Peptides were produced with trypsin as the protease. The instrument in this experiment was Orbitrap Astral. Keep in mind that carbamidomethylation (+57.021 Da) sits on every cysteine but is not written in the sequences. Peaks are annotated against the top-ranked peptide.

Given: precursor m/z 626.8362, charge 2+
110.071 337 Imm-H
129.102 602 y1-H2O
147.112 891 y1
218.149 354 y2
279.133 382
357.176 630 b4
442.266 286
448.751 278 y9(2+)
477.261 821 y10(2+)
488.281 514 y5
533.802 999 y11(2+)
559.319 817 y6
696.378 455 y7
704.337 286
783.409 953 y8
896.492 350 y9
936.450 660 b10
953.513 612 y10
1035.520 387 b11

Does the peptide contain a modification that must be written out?
No modifications to list.

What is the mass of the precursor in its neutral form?
1251.658 Da, i.e. (m/z − 1.00728) × 2.

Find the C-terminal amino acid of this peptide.
That is lysine (K).

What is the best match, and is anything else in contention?
ADLGLSHAGNVAK, 0.99

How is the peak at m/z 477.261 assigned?
m/z 477.261, ion y10(2+), the last 10 residues (GLSHAGNVAK), charge 2+.